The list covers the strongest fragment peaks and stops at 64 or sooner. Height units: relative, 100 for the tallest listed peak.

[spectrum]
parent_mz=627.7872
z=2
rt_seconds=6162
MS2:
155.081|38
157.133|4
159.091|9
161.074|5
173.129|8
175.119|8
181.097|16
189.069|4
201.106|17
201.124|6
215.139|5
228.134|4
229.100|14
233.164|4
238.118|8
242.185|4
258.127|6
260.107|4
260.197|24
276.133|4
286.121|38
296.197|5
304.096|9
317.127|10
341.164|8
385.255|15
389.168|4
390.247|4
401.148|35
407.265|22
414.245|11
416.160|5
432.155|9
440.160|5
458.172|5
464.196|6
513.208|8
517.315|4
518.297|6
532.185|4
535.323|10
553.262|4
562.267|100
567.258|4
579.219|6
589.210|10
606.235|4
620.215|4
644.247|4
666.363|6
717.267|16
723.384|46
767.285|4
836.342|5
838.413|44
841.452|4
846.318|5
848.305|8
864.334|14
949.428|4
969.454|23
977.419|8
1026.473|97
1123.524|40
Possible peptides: {"MPGMDGMQFLK": "99%"}
Chemical formula: C54H87N13O15S3 | Precursor error: -0.7 ppm | Cleavages seen: 9 of 10 | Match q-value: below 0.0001 | Species: Ruegeria pomeroyi | Measured neutral mass: 1253.560 Da | Order not fixed by the main ion series: L10-K11
Fragment ions:
260.20: y2
407.27: y3
535.32: y4
666.36: y5
723.38: y6
838.41: y7
969.45: y8
1026.47: y9
1123.52: y10
562.27: y10 2+
229.10: b2
286.12: b3
532.19: b5
589.21: b6
848.31: b8
242.19: y2-H2O
517.32: y4-H2O
518.30: y4-NH3
553.26: y10-H2O 2+
201.11: a2
258.13: a3
155.08: int. PG
161.07: int. GM-CO
189.07: int. GM
260.11: int. MQ
276.13: int. QF
304.10: int. GMD
317.13: int. GMQ
401.15: int. PGMD
432.16: int. DGMQ
458.17: int. PGMDG
464.20: int. GMQF

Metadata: The study's record names Alteromonas macleodii and Ruegeria pomeroyi DSS-3. Two copiotrophic marine bacteria, Ruegeria pomeroyi DSS-3 and Alteromonas macleodii MIT1002, were grown in batch culture on glucose, acetate, or both at equal carbon equivalents. Growth, uptake, respiration and gene and protein expression were followed through the growth cycle to understand determinants of bacterial growth and carbon use efficiency. Proteomes of biological triplicates were measured by label-free LC-MS/MS. Experimental condition: strain: DSS-3; material: cells; medium: acetate. enzyme=trypsin. Which instrument? Orbitrap Fusion.